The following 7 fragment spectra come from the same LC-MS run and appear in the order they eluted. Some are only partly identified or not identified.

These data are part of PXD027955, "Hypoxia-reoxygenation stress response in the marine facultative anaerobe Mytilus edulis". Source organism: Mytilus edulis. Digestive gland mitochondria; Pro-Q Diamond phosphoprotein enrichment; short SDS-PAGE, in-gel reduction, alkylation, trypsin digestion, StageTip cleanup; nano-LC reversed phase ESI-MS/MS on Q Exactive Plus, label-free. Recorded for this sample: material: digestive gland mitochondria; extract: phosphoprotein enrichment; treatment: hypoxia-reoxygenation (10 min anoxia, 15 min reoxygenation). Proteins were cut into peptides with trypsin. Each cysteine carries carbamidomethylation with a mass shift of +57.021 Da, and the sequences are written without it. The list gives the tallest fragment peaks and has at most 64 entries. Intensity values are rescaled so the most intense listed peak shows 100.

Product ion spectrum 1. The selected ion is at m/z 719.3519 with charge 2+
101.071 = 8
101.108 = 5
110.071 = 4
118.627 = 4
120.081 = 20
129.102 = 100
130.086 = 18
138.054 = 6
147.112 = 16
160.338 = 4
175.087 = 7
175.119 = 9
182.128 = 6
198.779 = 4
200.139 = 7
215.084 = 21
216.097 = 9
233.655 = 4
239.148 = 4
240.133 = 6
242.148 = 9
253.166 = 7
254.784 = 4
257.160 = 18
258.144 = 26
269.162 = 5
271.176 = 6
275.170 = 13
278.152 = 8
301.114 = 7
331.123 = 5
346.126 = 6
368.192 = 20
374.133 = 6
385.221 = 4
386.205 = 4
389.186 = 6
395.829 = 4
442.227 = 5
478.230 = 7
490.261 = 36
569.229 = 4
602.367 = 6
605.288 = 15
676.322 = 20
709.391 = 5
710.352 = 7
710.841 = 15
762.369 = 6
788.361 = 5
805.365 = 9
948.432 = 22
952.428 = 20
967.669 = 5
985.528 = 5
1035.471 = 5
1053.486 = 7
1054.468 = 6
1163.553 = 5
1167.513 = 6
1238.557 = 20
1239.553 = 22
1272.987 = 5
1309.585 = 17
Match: KAANTFEADSQQK
Confidence: 75%
Competing matches: other - 25%
Marked peaks:
- 147.112: y1 +K
- 275.170: y2 +Q
- 490.261: y4 +SQ
- 605.288: y5 +D
- 676.322: y6 +A
- 805.365: y7 +E
- 952.428: y8 +F
- 1053.486: y9 +T
- 1167.513: y10 +N
- 1238.557: y11 +A
- 1309.585: y12 +A
- 200.139: b2 +KA
- 271.176: b3 +A
- 385.221: b4 +N
- 762.369: b7 +TFE
- 948.432: b9 +AD
- 1035.471: b10 +S
- 129.102: y1-H2O
- 130.086: y1-NH3
- 257.160: y2-H2O
- 258.144: y2-NH3
- 386.205: y3-NH3
- 182.128: b2-H2O
- 253.166: b3-H2O
- 368.192: b4-NH3
- 101.108: a1
- 710.352: precursor-H2O++
- 710.841: precursor-NH3++
- 216.097: int. NT
- 331.123: int. DSQ
- 101.071: imm Q
- 120.081: imm F
- 1239.553: y11 iso1

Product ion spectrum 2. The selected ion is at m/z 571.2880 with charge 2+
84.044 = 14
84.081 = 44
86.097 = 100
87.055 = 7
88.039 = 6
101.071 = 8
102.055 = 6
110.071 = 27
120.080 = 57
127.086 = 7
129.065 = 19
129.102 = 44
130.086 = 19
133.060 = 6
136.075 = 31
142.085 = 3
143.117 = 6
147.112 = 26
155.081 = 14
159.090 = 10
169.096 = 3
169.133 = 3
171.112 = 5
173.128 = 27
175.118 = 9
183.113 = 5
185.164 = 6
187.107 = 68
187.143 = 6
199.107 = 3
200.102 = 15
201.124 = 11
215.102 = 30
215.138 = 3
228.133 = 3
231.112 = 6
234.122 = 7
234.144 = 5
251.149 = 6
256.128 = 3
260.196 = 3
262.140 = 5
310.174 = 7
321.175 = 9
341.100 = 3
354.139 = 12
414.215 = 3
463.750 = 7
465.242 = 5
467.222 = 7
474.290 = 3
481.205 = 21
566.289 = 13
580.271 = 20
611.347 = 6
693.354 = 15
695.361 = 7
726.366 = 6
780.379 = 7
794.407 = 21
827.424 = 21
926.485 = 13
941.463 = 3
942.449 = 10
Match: AGAFTLVCSSK picked at isotope +1
Confidence: 99%
Marked peaks:
- 147.112: y1 +K
- 234.144: y2 +S
- 321.175: y3 +S
- 481.205: y4 +C
- 580.271: y5 +V
- 693.354: y6 +L
- 794.407: y7 +T
- 941.463: y8 +F
- 129.065: b2 +AG
- 200.102: b3 +A
- 129.102: y1-H2O
- 130.086: y1-NH3
- 101.071: a2
- 84.081: imm K-NH3
- 86.097: imm L/I
- 120.080: imm F

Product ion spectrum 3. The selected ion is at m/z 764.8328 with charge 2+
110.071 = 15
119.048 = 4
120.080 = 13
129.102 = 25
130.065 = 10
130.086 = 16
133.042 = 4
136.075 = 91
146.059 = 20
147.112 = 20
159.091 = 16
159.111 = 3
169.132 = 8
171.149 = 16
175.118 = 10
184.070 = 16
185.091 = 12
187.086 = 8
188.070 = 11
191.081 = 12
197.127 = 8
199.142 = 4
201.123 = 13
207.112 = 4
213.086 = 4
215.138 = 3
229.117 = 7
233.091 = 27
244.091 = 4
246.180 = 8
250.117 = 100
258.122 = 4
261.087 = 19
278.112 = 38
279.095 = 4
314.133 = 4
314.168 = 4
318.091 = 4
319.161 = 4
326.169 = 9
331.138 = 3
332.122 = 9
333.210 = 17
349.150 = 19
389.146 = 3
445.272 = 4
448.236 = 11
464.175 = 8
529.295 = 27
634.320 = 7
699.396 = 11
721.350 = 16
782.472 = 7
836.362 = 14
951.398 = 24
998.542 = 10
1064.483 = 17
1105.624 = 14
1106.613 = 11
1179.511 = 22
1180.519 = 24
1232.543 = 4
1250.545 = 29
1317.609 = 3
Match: NYADIDDSWDSVK picked at isotope +1
Confidence: 99%
Marked peaks:
- 147.112: y1 +K
- 246.180: y2 +V
- 333.210: y3 +S
- 448.236: y4 +D
- 634.320: y5 +W
- 721.350: y6 +S
- 951.398: y8 +DD
- 1064.483: y9 +I
- 1179.511: y10 +D
- 1250.545: y11 +A
- 278.112: b2 +NY
- 349.150: b3 +A
- 464.175: b4 +D
- 129.102: y1-H2O
- 130.086: y1-NH3
- 1232.543: y11-H2O
- 261.087: b2-NH3
- 331.138: b3-H2O
- 332.122: b3-NH3
- 250.117: a2
- 201.123: int. DI-CO
- 229.117: int. DI
- 318.091: int. DDS
- 389.146: int. DSW
- 136.075: imm Y
- 159.091: imm W
- 1180.519: y10 iso1

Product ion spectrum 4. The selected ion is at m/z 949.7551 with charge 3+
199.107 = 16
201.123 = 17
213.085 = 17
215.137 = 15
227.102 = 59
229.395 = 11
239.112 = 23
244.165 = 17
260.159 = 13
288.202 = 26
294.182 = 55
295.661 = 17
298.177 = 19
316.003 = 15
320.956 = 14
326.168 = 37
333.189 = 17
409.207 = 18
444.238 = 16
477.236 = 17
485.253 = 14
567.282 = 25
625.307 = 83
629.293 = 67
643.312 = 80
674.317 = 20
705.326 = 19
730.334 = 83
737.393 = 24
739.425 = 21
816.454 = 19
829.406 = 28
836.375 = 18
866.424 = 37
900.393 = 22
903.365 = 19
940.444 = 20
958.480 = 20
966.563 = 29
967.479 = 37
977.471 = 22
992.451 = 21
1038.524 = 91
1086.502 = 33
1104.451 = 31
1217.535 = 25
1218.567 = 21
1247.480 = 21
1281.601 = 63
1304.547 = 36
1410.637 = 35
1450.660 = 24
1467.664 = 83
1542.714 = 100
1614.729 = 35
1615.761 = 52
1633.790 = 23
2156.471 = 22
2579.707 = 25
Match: HTFVGTPCWM[Oxidation]APEVMEQVTGYDFK picked at isotope +1
Confidence: 90%
Competing matches: HTFVGTPCW[Oxidation]MAPEVMEQVTGYDFK picked at isotope +1 - 10%
The doubt is over which residue is modified.
Marked peaks (top candidate):
- 294.182: y2 +FK
- 409.207: y3 +D
- 629.293: y5 +GY
- 730.334: y6 +T
- 829.406: y7 +V
- 1217.535: y10 +MEQ
- 1542.714: y13 +PEV
- 239.112: b2 +HT
- 485.253: b4 +FV
- 643.312: b6 +GT
- 900.393: b8 +PC
- 1086.502: b9 +W
- 1304.547: b11 +M[Oxidation]A
- 940.444: y8-NH3
- 625.307: b6-H2O
- 326.168: int. PEV

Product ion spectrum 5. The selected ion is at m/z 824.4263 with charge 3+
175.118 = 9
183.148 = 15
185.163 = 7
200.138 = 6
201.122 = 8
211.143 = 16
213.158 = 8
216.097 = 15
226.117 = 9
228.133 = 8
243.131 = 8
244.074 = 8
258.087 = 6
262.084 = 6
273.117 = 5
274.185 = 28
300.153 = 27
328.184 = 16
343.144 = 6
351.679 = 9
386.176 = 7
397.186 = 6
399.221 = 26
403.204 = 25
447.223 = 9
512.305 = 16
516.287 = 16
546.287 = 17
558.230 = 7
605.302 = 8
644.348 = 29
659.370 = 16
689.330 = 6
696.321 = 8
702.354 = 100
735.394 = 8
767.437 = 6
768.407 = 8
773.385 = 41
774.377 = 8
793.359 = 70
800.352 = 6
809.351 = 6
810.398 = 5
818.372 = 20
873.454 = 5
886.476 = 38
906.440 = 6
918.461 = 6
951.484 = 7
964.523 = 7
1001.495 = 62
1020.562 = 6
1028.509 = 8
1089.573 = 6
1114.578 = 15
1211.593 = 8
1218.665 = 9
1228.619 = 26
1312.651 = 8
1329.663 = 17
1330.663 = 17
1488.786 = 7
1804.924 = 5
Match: CTVSQIEPLLTNLDLEQINNR picked at isotope +1
Confidence: 99%
Marked peaks:
- 175.118: y1 +R
- 403.204: y3 +NN
- 516.287: y4 +I
- 644.348: y5 +Q
- 773.385: y6 +E
- 886.476: y7 +L
- 1001.495: y8 +D
- 1114.578: y9 +L
- 1228.619: y10 +N
- 1329.663: y11 +T
- 262.084: b2 +CT
- 689.330: b6
- 818.372: b7 +E
- 1028.509: b9 +PL
- 386.176: y3-NH3
- 1211.593: y10-NH3
- 1312.651: y11-NH3
- 244.074: b2-H2O
- 343.144: b3-H2O
- 558.230: b5-H2O
- 800.352: b7-H2O
- 1330.663: y11 iso1

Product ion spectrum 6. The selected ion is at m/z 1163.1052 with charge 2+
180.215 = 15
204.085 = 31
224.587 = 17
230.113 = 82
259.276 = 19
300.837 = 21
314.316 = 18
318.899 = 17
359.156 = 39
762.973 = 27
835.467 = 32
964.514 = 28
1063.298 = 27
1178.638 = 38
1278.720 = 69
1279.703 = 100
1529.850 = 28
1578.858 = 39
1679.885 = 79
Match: TQESSLTGEITTLQ[Deamidated]QQFTALK
Confidence: 85%
Competing matches: other - 15%
Marked peaks:
- 835.467: y7
- 964.514: y8 +Q[Deamidated]
- 1178.638: y10 +TL
- 1279.703: y11 +T
- 1578.858: y14 +GEI
- 1679.885: y15 +T
- 230.113: b2 +TQ
- 359.156: b3 +E

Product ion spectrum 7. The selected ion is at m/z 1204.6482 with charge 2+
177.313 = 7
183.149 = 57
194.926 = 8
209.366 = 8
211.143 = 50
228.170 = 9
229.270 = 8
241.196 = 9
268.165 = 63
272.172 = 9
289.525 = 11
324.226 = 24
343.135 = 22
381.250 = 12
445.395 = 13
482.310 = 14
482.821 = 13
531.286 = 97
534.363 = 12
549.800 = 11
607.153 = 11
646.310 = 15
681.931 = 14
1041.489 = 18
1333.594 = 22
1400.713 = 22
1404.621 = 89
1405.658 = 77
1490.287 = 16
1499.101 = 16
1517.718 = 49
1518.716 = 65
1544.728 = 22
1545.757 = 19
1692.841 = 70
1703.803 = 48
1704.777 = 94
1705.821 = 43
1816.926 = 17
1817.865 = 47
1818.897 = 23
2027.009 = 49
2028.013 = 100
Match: GLPLPILWIAEYFTFDGEGIR picked at isotope +1
Confidence: 99%
Marked peaks:
- 531.286: y5
- 646.310: y6 +D
- 1041.489: y9 +FTF
- 1333.594: y11 +EY
- 1404.621: y12 +A
- 1517.718: y13 +I
- 1703.803: y14 +W
- 2027.009: y17 +PIL
- 268.165: b3 +GLP
- 381.250: b4 +L
- 324.226: int. LPL
- 534.363: int. PLPIL
- 1518.716: y13 iso1
- 2028.013: y17 iso1